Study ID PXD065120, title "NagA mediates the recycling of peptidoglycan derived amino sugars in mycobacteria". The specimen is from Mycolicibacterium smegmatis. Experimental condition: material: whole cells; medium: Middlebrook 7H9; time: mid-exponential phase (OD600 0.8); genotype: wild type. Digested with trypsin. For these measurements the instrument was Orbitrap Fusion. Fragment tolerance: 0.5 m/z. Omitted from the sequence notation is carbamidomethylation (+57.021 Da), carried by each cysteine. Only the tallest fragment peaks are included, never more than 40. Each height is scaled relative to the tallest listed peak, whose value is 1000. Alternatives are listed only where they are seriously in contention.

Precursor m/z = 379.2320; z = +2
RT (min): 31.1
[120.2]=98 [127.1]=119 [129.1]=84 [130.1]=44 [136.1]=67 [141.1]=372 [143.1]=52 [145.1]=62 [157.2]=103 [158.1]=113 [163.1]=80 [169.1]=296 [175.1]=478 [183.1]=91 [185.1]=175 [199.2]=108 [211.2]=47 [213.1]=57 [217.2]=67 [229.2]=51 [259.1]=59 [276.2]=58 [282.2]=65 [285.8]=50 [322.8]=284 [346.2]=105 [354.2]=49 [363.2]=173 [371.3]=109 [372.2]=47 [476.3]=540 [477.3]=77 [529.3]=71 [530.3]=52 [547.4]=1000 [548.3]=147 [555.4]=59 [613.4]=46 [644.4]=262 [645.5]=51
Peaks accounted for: 175.1: y_1+ | 276.2: y_2+ | 363.2: y_3+ | 476.3: y_4+ | 547.4: y_5+ | 644.4: y_6+ | 322.8: y_6++ | 211.2: b_2+ | 282.2: b_3+ | 157.2: y_1-H2O+ | 158.1: y_1-NH3+ | 259.1: y_2-NH3+ | 346.2: y_3-NH3+ | 529.3: y_5-H2O+ | 183.1: a_2+ | 555.4: a_6+ | 477.3: y_4+ M+1 | 548.3: y_5+ M+1 | 645.5: y_6+ M+1
Candidate peptides: {"LPALSTR": "99%"}
Elemental formula: C33H60N10O10 | Precursor mass error: +0.1 ppm | Explained intensity: 64% | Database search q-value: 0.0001 | Observed mass: 756.449 Da